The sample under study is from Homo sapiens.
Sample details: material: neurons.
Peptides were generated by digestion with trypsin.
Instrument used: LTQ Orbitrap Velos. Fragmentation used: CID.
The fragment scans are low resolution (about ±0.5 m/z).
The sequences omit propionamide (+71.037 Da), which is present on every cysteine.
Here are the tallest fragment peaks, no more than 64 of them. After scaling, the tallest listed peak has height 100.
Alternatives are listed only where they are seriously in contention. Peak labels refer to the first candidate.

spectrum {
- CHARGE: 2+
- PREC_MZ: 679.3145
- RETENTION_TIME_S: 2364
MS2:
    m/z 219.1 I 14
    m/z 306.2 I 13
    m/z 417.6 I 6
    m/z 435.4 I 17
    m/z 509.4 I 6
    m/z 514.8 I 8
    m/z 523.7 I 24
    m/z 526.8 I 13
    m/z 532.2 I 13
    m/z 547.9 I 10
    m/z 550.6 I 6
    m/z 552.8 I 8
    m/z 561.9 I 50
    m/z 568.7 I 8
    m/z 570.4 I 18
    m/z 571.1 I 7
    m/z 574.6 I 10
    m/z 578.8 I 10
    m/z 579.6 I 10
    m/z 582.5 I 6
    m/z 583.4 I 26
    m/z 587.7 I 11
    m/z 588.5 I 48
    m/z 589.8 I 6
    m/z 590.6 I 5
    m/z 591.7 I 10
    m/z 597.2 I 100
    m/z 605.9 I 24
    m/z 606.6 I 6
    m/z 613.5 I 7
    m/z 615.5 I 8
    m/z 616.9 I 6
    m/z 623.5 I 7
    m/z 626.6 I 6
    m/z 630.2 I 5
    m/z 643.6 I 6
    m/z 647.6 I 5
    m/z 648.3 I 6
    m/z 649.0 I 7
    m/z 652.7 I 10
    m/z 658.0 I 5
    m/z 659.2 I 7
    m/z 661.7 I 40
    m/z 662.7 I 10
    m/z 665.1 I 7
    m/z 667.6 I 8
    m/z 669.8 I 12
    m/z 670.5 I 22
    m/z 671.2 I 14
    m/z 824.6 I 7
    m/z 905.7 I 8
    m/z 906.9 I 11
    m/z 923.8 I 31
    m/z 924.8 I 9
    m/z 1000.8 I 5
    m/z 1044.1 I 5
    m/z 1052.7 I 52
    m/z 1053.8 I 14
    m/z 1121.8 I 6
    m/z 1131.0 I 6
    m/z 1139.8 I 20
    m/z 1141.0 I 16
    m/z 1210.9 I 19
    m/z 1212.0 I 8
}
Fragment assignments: 219.1 -> y2, 306.2 -> y3, 435.4 -> y4, 509.4 -> y10++, 824.6 -> b8, 923.8 -> b9, 1052.7 -> b10, 1139.8 -> b11, 1210.9 -> b12, 905.7 -> b9-H2O, 1121.8 -> b11-H2O, 597.2 -> b12-H2O++, 670.5 -> p-H2O++, 924.8 -> b9 13C, 1053.8 -> b10 13C, 1212.0 -> b12 13C
Peptide matches: {"NIIHGSDSVESAE": "98%"}
Modified residues: none; Theoretical neutral mass: 1356.6157 Da; Error: -1.0 ppm; Explained intensity: 38%; Bonds covered: 6 of 12; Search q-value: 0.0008; Stretches of unproven order: N1-I3, H4-S8